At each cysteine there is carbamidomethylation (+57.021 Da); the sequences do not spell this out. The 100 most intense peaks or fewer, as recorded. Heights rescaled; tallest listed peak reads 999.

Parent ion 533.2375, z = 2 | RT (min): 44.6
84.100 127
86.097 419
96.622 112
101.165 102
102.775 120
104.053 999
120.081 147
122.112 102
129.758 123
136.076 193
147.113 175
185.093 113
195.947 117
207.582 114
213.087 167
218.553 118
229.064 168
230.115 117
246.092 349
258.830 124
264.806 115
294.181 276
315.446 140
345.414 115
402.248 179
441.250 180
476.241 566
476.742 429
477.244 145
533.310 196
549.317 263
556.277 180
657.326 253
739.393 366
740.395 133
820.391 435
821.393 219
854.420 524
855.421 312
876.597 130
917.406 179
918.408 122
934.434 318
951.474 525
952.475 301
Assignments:
ion	m/z
y1 +K	147.113
y2 +F	294.181
y3 +F	441.250
y4 +D	556.277
y5 +T	657.326
y6 +Y	820.391
y7 +N	934.434
b2 +MN	246.092
y7-NH3	917.406
b2-NH3	229.064
immonium M	104.053
immonium F	120.081
immonium Y	136.076
y6 M+1	821.393
y7-NH3 M+1	918.408
Peptide call: MNYTDFFK 99%
Elemental formula: C50H68N10O14S
Precursor mass error: -3.1 ppm
Intensity explained: 40%
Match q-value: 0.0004
Protein's organism: Prevotella intermedia
Neutral mass: 1064.460 Da

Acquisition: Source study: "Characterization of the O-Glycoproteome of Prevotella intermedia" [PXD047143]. The analysed material came from Prevotella intermedia ATCC 25611 = DSM 20706. Protease used: trypsin. Instrument of acquisition: Orbitrap Fusion Lumos.